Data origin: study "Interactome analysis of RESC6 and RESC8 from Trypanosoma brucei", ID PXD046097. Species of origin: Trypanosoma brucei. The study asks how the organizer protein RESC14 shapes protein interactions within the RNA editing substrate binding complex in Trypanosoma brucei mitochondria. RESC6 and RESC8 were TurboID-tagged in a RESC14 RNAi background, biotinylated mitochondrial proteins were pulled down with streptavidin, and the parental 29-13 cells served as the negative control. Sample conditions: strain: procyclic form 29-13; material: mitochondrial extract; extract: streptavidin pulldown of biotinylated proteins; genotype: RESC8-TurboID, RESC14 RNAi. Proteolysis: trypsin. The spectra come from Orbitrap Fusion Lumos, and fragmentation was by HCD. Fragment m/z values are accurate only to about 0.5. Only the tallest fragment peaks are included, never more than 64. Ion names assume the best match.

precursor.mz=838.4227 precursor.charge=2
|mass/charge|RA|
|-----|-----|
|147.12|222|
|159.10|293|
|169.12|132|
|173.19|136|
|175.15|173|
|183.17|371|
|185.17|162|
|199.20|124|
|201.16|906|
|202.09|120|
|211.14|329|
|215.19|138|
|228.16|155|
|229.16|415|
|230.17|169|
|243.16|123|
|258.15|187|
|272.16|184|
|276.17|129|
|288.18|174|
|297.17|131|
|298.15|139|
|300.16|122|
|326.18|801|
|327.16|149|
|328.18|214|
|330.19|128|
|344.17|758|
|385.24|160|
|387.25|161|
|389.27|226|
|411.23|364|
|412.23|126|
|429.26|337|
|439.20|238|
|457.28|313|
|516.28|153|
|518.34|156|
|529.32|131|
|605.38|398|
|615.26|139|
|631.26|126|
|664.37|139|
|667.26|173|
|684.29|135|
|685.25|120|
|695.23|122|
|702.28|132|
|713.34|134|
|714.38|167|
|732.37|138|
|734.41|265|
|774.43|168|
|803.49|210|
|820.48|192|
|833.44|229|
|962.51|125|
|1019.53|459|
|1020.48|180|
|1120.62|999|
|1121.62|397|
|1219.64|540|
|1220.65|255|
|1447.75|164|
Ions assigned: 147.12 y_1 +K | 276.17 y_2 +E | 389.27 y_3 +L | 518.34 y_4 +E | 605.38 y_5 +S | 734.41 y_6 +E | 833.44 y_7 +V | 962.51 y_8 +E | 1019.53 y_9 +G | 1120.62 y_10 +T | 1219.64 y_11 +V | 1447.75 y_13 +DI | 229.16 b_2 +EV | 344.17 b_3 +D | 457.28 b_4 +I | 714.38 b_7 +VTG | 258.15 y_2-H2O | 211.14 b_2-H2O | 326.18 b_3-H2O | 439.20 b_4-H2O | 201.16 a_2 | 429.26 a_4 | 1020.48 y_9 isotope | 1121.62 y_10 isotope | 1220.65 y_11 isotope
Proposed peptide: EVDIVTGEVESELEK
Est. probability: 0.99
Modifications: none | Elemental formula: C71H118N16O30 | Monoisotopic mass: 1674.8200 Da | Precursor mass error: +6.5 ppm | Matched intensity: 59% | Bonds covered: 13 of 14 | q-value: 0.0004 | Observed mass: 1674.831 Da